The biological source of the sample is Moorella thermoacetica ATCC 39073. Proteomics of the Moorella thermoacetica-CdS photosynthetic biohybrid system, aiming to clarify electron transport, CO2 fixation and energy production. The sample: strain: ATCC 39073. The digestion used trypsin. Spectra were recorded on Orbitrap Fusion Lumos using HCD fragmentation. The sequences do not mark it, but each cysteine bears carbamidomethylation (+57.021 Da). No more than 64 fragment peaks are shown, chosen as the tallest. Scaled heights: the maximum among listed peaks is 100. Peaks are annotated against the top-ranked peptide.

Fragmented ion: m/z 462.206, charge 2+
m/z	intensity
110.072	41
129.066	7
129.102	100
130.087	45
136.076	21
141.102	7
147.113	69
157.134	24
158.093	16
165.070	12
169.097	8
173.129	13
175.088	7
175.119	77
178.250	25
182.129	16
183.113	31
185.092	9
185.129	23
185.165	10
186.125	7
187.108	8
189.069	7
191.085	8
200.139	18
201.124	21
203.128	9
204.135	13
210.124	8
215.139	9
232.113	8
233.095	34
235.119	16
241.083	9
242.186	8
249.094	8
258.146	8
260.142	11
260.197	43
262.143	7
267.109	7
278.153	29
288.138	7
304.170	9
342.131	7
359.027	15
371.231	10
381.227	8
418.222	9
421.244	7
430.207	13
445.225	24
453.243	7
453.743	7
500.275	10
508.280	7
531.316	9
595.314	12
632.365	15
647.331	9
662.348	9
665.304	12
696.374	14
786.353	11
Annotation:
y1: 147.11
y2: 260.20
y5: 647.33
y1-H2O: 129.10
y1-NH3: 130.09
y2-H2O: 242.19
y3-H2O: 371.23
y4-H2O: 500.28
b3-CH4SO: 342.13
a2: 249.09
precursor-CH4SO 2+: 430.21
ID: M[+15.9949]EEEELK
Confidence: 0.98
Calculated monoisotopic mass: 922.3954 Da; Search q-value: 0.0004; Precursor neutral mass: 922.397 Da